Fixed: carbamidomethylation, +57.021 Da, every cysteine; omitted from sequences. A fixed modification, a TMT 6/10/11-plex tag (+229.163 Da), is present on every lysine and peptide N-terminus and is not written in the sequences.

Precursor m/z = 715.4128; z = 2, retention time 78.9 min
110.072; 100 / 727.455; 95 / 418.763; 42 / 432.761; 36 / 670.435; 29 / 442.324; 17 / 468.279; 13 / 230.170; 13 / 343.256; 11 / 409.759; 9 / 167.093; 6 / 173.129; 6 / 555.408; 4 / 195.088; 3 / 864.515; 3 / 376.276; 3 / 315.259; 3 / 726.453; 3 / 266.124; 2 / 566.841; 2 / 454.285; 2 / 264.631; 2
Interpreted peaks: 343.256: b1 +L | 442.324: b2 +V | 555.408: b3 +I | 670.435: b4 +D | 727.455: b5 +G | 864.515: b6 +H | 432.761: b6²⁺ | 468.279: b7²⁺ +A | 315.259: a1 | 167.093: internal-GH-CO | 195.088: internal-GH | 266.124: internal-GHA | 110.072: imm H | 230.170: cleaved tag
Peptide: LVIDGHAITVY (high, 99%)
Mods: only the fixed ones | Elemental formula: C64[13C]4H109N14[15N]O18 | Calculated mass: 1428.8180 Da | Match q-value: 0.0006 | Source protein: Glyceraldehyde-3-phosphate dehydrogenase (gapdh, Q5XJ10) | Taxon: Danio rerio

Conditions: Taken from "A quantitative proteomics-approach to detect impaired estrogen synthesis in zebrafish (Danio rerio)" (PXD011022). Source organism: Danio rerio. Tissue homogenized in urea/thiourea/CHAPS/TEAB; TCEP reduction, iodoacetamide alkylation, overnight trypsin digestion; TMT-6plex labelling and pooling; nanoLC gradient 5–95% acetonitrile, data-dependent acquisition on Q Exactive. Proteins were cut into peptides with trypsin. Data were collected on Q Exactive.